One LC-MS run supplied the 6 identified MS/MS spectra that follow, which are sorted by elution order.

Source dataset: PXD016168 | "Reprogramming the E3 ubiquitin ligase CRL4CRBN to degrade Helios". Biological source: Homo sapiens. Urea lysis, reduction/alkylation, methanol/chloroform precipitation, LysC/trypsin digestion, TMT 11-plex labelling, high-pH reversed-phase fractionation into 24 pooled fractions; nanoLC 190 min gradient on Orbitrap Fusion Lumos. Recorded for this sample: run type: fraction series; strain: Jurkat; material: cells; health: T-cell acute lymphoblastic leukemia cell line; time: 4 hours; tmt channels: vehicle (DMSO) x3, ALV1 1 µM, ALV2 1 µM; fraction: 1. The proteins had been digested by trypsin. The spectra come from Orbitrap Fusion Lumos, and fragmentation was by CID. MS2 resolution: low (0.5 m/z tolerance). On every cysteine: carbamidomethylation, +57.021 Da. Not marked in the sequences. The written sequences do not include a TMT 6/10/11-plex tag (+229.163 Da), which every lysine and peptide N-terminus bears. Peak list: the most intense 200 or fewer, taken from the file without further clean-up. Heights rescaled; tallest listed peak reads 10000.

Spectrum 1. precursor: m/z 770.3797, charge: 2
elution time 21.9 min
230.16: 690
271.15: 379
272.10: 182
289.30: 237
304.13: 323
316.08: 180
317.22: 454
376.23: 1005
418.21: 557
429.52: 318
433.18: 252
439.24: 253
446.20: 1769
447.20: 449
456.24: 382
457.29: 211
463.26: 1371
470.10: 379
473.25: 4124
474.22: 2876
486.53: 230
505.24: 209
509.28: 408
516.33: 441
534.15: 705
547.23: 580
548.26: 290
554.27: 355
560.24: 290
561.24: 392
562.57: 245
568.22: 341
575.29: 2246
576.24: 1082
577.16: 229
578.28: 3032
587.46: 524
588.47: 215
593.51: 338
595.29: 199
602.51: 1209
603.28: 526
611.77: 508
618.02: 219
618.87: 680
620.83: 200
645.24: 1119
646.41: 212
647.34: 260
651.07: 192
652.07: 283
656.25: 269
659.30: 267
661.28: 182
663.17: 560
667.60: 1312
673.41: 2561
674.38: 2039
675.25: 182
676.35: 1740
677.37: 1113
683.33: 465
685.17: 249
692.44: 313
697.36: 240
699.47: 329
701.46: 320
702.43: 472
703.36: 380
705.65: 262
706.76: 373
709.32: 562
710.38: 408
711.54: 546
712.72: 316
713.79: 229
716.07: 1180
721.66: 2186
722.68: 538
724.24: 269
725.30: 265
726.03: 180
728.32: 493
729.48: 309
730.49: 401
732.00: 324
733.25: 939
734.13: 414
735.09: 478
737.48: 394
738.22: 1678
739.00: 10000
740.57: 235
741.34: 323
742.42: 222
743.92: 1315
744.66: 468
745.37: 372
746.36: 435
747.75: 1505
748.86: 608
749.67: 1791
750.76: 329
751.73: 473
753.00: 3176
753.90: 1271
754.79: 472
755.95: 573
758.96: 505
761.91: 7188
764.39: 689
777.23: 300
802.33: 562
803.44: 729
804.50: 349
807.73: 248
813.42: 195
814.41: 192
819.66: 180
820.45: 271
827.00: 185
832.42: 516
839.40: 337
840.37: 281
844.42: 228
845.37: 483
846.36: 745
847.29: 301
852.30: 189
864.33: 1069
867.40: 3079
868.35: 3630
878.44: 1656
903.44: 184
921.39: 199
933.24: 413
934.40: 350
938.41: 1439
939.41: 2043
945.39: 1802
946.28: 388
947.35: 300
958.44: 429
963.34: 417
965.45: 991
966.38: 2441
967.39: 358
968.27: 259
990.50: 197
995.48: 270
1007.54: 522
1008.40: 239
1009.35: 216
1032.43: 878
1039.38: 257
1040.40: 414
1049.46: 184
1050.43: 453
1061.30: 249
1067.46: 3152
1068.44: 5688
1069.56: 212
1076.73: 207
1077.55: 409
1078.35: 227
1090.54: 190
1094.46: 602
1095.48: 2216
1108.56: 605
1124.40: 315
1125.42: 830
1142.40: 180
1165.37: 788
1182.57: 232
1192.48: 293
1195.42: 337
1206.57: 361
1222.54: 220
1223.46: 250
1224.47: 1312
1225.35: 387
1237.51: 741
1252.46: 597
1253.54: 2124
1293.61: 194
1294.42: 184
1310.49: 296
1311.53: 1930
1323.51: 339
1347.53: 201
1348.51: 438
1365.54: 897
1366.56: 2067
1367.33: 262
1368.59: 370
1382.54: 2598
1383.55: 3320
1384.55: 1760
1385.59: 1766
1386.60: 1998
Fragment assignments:
473.25 → y_4
673.41 → y_6
965.45 → y_8
317.22 → b_1
446.20 → b_2
575.29 → b_3
738.22 → b_4
867.40 → b_5
938.41 → b_6
1067.46 → b_7
1124.40 → b_8
1252.46 → b_9
1365.54 → b_10
271.15 → y_2-NH3
456.24 → y_4-NH3
1206.57 → y_10-NH3
1049.46 → b_7-H2O
289.30 → a_1
418.21 → a_2
447.20 → b_2+i
576.24 → b_3+i
Best candidate: SEEYEAEGQLR
P(correct): 0.99
Modified residues: only the fixed ones
Theoretical neutral mass: 1538.7416 Da
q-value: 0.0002
Species: Homo sapiens
Neutral mass: 1538.745 Da

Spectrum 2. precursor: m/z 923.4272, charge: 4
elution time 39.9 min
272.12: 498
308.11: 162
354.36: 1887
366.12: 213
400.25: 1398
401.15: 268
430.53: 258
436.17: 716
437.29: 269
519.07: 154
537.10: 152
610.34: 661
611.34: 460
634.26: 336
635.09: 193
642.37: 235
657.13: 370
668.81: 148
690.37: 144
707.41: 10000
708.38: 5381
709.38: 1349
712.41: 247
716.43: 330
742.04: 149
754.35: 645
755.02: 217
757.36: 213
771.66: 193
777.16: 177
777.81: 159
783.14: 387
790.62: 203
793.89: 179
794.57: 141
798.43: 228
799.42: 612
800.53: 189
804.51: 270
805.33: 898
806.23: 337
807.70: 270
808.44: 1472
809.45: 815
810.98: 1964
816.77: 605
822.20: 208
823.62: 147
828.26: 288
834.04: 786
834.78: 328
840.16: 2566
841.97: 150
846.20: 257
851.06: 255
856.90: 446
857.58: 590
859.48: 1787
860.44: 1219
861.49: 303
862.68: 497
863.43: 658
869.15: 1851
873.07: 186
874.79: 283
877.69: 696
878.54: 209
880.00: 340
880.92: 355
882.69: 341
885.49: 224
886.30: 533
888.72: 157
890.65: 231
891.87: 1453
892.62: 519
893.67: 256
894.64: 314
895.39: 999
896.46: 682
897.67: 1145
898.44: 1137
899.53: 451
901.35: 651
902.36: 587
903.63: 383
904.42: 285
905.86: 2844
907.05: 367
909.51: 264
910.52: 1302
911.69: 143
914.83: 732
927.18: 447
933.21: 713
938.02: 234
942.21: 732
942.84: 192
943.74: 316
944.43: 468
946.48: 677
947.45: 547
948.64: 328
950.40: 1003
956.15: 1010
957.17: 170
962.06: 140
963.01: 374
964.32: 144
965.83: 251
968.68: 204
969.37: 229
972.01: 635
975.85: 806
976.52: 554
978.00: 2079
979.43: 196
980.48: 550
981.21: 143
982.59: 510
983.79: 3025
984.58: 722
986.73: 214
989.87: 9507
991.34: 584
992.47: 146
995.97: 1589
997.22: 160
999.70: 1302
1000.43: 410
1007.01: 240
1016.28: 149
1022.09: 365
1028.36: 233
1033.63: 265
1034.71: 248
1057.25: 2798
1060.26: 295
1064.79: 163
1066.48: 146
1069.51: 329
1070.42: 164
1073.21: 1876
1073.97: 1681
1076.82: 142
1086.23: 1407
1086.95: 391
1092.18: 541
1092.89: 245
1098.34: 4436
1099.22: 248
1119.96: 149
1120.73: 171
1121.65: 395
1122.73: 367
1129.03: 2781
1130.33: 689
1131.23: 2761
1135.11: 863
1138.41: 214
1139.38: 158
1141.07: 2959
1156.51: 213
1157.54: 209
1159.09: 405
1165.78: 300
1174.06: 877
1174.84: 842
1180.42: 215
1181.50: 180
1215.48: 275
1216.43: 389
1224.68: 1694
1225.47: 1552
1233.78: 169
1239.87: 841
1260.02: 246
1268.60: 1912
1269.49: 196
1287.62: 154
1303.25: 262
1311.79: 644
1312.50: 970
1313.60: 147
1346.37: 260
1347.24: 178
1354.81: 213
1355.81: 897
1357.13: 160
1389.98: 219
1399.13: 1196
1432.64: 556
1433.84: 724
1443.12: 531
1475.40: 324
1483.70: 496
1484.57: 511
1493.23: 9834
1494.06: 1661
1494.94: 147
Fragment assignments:
272.12 → y_2
400.25 → y_3
610.34 → y_5
707.41 → y_6
354.36 → y_6²⁺
808.44 → y_7
895.39 → y_8
982.59 → y_9
1069.51 → y_10
1156.51 → y_11
805.33 → b_6
999.70 → b_17²⁺
1073.21 → b_18²⁺
1174.06 → b_20²⁺
1224.68 → b_21²⁺
401.15 → y_3+i
708.38 → y_6+i
806.23 → b_6+i
809.45 → y_7+i
896.46 → y_8+i
1070.42 → y_10+i
Best candidate: LNSSSSSSSNSSNEREDFDSTSSSSSTPPLQPR
P(correct): 0.99
Modified residues: only the fixed ones
Theoretical neutral mass: 3689.6728 Da
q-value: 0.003
Species: Homo sapiens
Neutral mass: 3689.680 Da

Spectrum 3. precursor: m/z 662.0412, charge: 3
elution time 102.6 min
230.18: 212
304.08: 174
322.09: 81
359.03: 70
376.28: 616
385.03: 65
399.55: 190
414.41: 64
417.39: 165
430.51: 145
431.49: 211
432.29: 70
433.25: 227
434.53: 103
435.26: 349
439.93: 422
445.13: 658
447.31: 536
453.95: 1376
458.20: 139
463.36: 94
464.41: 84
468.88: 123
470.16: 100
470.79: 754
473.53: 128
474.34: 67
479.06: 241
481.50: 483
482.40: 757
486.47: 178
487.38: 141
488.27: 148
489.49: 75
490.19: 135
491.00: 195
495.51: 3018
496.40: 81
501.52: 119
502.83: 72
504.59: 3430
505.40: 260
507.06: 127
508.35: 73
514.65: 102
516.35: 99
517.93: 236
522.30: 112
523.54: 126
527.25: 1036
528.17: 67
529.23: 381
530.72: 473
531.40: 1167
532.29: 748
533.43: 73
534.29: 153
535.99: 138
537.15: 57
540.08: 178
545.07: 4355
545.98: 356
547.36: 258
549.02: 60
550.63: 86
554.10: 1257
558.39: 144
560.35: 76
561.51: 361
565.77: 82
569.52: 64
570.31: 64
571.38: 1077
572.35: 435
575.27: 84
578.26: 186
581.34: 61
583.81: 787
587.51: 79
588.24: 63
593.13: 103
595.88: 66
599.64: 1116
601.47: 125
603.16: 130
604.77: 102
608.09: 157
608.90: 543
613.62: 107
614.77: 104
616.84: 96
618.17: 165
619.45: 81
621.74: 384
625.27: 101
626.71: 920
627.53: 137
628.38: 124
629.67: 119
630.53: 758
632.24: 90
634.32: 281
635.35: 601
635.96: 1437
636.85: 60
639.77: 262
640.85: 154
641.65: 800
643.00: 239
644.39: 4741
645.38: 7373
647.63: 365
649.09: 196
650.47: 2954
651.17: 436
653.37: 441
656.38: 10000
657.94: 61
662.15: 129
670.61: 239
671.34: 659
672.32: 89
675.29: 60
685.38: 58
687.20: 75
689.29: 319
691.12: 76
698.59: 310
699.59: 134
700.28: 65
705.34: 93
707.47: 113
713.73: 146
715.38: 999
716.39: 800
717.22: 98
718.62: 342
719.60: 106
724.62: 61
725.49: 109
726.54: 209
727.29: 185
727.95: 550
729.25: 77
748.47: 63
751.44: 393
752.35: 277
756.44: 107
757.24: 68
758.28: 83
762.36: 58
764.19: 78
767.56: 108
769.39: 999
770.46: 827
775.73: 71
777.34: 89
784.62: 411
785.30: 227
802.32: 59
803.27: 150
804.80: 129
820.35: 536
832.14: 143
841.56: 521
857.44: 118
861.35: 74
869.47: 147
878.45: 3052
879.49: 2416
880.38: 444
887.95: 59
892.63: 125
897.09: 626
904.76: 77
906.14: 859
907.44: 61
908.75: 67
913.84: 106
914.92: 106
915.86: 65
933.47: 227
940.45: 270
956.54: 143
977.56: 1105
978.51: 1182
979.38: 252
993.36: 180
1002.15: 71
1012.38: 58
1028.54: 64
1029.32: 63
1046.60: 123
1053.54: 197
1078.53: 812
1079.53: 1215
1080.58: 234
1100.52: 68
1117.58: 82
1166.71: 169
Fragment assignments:
644.39 → y_5
715.38 → y_6
878.45 → y_7
977.56 → y_8
1078.53 → y_9
571.38 → b_3
769.39 → b_5
453.95 → b_6²⁺
504.59 → b_7²⁺
554.10 → b_8²⁺
635.35 → b_9²⁺
751.44 → b_5-H2O
495.51 → b_7-H2O²⁺
545.07 → b_8-H2O²⁺
531.40 → y_4 or y_9-NH3²⁺
650.47 → b_4-H2O or y_11-NH3²⁺
656.38 → precursor-H2O³⁺
572.35 → b_3+i
Best candidate: EVIPTHTVYALNIER
P(correct): 0.99
Modified residues: only the fixed ones
Theoretical neutral mass: 1983.0992 Da
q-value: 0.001
Species: Homo sapiens
Neutral mass: 1983.102 Da

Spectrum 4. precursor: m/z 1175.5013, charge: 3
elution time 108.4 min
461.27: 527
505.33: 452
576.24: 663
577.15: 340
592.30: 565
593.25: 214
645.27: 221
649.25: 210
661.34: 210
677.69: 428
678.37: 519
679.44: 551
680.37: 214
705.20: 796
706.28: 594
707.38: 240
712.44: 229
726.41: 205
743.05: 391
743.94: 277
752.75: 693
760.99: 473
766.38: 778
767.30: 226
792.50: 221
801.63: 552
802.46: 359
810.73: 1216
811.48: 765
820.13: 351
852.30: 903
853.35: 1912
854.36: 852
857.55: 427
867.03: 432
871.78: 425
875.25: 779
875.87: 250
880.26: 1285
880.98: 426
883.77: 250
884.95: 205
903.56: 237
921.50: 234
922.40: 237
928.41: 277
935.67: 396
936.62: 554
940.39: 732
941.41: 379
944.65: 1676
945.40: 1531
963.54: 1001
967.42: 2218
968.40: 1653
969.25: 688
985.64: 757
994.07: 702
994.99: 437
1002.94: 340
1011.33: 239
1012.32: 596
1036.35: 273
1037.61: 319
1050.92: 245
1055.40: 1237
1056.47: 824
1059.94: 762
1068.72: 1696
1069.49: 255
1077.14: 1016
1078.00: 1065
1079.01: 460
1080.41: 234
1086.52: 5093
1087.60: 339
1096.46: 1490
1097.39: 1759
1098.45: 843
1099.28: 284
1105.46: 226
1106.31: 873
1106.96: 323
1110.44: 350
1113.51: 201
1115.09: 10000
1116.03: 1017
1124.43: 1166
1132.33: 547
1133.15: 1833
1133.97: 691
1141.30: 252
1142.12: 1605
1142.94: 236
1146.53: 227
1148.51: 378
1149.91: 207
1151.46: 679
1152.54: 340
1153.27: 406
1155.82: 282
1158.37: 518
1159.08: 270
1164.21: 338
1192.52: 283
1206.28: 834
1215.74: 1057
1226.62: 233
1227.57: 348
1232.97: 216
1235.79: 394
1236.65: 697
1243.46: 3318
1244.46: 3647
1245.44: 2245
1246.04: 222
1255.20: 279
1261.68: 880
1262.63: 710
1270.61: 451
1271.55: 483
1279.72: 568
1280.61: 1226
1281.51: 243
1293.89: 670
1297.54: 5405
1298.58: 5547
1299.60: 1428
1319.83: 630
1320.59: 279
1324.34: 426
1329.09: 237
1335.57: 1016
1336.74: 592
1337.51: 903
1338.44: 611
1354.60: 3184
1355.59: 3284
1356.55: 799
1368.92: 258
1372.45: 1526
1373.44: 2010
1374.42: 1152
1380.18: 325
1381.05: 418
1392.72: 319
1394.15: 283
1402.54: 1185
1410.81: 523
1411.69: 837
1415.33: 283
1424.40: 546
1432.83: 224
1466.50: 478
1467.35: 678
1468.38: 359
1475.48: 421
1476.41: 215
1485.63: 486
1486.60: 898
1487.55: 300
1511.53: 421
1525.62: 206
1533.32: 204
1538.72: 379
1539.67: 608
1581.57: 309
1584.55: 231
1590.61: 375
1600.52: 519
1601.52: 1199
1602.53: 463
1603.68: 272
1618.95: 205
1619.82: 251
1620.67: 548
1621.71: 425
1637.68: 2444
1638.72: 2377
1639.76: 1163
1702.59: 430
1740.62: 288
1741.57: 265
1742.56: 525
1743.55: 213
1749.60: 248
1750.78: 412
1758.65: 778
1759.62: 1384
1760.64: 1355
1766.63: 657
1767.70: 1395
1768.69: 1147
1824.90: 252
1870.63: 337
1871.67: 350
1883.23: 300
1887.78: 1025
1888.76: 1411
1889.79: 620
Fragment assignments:
461.27 → y_4
576.24 → y_5
705.20 → y_6
852.30 → y_7
967.42 → y_8
1096.46 → y_9
1243.46 → y_10
1372.45 → y_11
1485.63 → y_12
1600.52 → y_13
1758.65 → y_15
880.26 → y_15²⁺
1887.78 → y_16
944.65 → y_16²⁺
505.33 → b_3
592.30 → b_4
766.38 → b_6
853.35 → b_7
940.39 → b_8
1055.40 → b_9
1297.54 → b_11
1354.60 → b_12
1538.72 → b_14
1637.68 → b_15
661.34 → b_5-H2O
922.40 → b_8-H2O
1151.46 → b_10-H2O
1280.61 → b_11-NH3
1077.14 → b_20²⁺ or y_19-H2O²⁺
1337.51 → b_12-NH3 or b_24²⁺
593.25 → b_4+i
767.30 → b_6+i
854.36 → b_7+i
941.41 → b_8+i
968.40 → y_8+i
1056.47 → b_9+i
1281.51 → b_11-NH3+i
1298.58 → b_11+i
1638.72 → b_15+i
1888.76 → y_16+i
Best candidate: SSTSSSSSDNQGPSVEGTDLEFEDFEDNGDR
P(correct): 0.99
Modified residues: only the fixed ones
Theoretical neutral mass: 3523.4822 Da
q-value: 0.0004
Species: Homo sapiens
Neutral mass: 3523.482 Da

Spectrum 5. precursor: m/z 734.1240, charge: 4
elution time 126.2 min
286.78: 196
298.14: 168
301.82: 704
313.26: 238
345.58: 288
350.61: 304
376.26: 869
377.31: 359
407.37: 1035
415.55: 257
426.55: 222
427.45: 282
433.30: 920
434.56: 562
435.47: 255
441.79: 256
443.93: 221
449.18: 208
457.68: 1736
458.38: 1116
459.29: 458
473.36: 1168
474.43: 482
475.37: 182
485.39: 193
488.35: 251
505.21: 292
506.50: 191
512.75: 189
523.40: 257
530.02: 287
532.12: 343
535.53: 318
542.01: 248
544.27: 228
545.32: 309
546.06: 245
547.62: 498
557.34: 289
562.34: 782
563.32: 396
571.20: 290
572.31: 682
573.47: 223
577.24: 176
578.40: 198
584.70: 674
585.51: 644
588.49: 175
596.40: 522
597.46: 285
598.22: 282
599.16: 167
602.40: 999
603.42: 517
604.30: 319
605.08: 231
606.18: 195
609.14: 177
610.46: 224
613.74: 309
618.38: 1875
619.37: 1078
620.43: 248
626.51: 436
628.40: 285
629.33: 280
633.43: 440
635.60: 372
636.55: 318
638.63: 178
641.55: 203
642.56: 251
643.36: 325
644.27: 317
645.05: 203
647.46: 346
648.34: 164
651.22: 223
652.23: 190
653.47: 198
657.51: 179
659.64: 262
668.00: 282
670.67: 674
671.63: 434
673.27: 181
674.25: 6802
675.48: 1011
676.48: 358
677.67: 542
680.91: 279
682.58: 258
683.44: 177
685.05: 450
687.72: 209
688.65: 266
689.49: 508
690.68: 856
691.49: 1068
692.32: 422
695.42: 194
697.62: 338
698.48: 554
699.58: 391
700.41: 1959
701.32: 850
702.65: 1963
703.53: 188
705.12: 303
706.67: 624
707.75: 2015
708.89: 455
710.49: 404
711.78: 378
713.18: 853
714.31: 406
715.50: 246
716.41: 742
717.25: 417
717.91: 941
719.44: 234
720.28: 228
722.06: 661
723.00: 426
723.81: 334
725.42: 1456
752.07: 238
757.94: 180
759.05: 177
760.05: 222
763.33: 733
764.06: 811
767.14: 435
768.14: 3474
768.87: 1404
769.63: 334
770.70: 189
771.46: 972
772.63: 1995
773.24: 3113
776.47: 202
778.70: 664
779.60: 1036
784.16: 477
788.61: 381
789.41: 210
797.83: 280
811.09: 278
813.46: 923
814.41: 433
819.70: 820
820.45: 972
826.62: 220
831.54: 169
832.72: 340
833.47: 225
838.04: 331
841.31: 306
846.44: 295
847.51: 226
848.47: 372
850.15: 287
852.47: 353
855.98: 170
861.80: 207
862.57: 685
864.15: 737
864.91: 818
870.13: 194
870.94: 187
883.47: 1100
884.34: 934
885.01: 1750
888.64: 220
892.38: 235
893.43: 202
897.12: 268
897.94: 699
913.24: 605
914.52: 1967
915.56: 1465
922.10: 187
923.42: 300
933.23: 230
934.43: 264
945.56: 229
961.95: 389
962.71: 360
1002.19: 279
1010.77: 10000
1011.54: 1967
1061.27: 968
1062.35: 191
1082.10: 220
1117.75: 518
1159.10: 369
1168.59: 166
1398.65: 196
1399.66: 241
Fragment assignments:
618.38 → y_5
1010.77 → y_15²⁺
674.25 → y_15³⁺
1061.27 → y_16²⁺
707.75 → y_16³⁺
572.31 → b_3
700.41 → b_4
813.46 → b_5
407.37 → b_5²⁺
914.52 → b_6
573.47 → b_3+i
701.32 → b_4+i
814.41 → b_5+i
915.56 → b_6+i
Best candidate: DNIQLTPEAEEDIFNKPECGR
P(correct): 0.99
Modified residues: only the fixed ones
Theoretical neutral mass: 2932.4642 Da
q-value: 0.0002
Species: Homo sapiens
Neutral mass: 2932.467 Da

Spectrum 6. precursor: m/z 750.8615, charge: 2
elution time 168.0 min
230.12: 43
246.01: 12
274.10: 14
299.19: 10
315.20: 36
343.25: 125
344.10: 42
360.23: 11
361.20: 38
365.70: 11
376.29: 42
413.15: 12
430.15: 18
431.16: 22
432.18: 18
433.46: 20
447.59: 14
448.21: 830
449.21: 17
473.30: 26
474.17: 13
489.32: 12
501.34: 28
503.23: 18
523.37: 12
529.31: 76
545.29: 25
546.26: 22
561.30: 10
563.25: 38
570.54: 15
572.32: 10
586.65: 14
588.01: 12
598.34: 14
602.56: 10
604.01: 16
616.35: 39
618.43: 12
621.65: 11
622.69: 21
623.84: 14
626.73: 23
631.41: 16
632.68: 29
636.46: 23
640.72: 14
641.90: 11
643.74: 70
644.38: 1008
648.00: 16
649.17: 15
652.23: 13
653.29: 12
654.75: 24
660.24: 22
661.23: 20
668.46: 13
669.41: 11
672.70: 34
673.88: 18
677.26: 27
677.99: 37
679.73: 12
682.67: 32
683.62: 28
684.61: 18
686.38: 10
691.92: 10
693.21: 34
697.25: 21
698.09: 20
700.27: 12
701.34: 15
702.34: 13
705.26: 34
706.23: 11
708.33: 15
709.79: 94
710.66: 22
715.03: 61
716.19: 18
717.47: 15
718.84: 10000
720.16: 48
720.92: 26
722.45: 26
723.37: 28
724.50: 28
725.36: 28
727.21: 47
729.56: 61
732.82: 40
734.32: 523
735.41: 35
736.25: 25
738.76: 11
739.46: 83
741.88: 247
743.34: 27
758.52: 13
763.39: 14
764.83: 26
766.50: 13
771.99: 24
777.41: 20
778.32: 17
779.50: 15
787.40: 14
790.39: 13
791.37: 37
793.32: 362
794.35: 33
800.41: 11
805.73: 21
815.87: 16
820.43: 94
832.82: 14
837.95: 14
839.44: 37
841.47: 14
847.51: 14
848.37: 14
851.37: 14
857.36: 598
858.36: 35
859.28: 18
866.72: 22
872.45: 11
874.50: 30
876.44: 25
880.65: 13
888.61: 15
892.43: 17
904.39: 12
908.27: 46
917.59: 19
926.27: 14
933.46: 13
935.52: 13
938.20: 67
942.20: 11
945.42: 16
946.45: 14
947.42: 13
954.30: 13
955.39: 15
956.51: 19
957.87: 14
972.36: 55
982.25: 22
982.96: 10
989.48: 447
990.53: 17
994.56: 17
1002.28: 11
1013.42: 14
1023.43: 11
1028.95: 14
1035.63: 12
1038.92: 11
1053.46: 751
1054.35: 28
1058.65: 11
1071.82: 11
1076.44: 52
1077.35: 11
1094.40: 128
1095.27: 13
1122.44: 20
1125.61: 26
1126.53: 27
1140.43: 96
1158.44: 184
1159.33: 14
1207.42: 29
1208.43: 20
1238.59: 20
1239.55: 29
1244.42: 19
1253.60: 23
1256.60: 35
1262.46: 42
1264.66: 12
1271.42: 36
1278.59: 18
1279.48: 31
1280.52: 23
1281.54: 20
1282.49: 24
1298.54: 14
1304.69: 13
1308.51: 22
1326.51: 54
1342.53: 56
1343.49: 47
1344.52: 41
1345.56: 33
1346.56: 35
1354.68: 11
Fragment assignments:
448.21 → y_3
857.36 → y_6
644.38 → b_3
1053.46 → b_6
741.88 → precursor-H2O²⁺
449.21 → y_3+i
858.36 → y_6+i
1054.35 → b_6+i
Best candidate: LWDM(+15.99)FDSWR
P(correct): 0.90
Modified residues: oxidation on M4
Theoretical neutral mass: 1499.7070 Da
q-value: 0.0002
Species: Homo sapiens
Neutral mass: 1499.708 Da